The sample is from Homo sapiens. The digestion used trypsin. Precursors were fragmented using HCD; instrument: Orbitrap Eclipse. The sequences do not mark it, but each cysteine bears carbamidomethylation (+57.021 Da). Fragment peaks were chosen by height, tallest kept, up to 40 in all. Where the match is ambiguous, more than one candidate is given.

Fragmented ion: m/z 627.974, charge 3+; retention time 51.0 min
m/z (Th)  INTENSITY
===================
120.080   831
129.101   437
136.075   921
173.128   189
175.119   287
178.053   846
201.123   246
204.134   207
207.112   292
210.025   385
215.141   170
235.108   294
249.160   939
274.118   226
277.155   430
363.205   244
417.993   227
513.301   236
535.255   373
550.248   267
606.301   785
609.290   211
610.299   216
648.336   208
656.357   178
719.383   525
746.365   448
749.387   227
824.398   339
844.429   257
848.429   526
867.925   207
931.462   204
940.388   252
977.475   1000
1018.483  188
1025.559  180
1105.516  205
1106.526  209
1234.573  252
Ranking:
* FSGVASVESSSGEAFHVGK 99%
Formula: C82H124N22O29
Calculated mass: 1880.8905 Da
Intensity explained: 33%
From protein: Alpha-2-HS-glycoprotein (AHSG, P12763)
Neutral mass: 1880.900 Da
Termini: one end was not made by the enzyme
Order not shown by the fragments: G3-V4, A5-V7, G12-V17, G18-K19
Peak annotations: immonium F (120.080); y1-18 (129.101); y2 (204.134); a2 (207.112); b2 (235.108); b3-18 (274.118); b7 (648.336); y15^2 (746.365); y17^2 (824.398); y8 (844.429); y18^2 (867.925); y9 (931.462); y10 (1018.483); y11 (1105.516); y11 M+1 (1106.526); y12 (1234.573)